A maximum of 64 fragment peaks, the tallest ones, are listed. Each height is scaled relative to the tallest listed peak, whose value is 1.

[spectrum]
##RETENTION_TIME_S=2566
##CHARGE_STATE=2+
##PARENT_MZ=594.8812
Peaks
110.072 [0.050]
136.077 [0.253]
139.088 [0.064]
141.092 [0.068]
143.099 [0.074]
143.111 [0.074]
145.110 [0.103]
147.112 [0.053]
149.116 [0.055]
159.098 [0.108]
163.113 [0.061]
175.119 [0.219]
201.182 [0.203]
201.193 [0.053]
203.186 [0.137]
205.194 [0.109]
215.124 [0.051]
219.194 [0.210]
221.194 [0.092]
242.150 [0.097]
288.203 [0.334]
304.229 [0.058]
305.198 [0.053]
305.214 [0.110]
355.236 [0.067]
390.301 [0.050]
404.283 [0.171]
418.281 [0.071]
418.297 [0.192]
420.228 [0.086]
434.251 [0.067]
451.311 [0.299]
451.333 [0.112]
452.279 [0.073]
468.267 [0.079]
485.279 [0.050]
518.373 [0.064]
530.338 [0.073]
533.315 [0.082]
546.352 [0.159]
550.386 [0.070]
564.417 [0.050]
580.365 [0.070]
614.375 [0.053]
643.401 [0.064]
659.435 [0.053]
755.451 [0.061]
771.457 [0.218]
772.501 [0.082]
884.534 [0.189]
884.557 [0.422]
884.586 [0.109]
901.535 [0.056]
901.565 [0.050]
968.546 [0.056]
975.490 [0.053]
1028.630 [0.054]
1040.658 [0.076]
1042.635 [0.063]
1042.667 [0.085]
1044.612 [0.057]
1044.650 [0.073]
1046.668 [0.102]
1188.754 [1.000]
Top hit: [+304.2054]-LQILELR
Est. probability: 0.75
Not ruled out: [+304.2054]-LQLIELR [0.10]; [+304.2054]-LQLLEIR [0.10]
The sequence fits with Ile and with Leu.
Observed mass: 1187.748 Da
Annotated peaks, assuming the first: y1 at 175.119; y2 at 288.203; intact tag at 305.214; int QIL at 355.236; a1 at 390.301; b1 at 418.297; y4 at 530.338; b2 at 546.352; b3 at 659.435; y6 at 771.457; b5-NH3 at 884.534; b5 at 901.565; precursor at 1188.754

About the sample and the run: The sample derives from Felis catus. Conditions of this sample: time: 7 days post-infection. Proteins were cut into peptides with trypsin. For these measurements the instrument was TripleTOF 5600.